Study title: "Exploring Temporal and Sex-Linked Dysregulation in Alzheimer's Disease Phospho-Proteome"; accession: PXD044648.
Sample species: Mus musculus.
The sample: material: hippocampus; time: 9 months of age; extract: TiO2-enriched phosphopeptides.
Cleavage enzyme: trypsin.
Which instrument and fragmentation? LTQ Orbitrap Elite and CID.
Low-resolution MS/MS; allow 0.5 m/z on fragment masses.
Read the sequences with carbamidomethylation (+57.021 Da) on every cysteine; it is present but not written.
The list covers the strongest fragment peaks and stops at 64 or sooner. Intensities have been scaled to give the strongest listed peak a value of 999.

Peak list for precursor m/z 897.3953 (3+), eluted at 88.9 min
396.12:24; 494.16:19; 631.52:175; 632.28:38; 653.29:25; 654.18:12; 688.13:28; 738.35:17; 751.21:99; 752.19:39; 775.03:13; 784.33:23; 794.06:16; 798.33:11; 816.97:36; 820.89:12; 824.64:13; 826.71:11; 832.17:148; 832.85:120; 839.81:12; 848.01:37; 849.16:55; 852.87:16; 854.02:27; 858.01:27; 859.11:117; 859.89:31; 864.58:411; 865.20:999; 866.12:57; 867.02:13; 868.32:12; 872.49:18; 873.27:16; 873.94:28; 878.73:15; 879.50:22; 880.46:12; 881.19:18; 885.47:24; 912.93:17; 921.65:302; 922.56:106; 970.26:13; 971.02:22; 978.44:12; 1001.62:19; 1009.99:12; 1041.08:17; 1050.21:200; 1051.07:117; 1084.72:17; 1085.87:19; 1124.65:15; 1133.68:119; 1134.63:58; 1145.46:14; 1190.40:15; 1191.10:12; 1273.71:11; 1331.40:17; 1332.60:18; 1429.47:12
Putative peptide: SGS(ph)LS(ph)PCPPGDTLPWNLPLHEQK
Reliability: 0.55
Competing matches: S(ph)GSLS(ph)PCPPGDTLPWNLPLHEQK [0.40]
The fragments leave the site open.
Source protein: Microtubule-actin cross-linking factor 1, isoforms 1/2/3/4 (Macf1, Q9QXZ0) | Protein positions: 31-53 | Organism: Mus musculus
Ion assignments (first sequence): 631.52 -> y10++ | 688.13 -> y11++ | 921.65 -> y16++ | 1050.21 -> y18++ | 1133.68 -> y19++ | 849.16 -> b7 | 816.97 -> y21-H3PO4+++ | 832.17 -> b7-NH3 | 751.21 -> b7-H3PO4 or y6 | 865.20 -> prec-H3PO4+++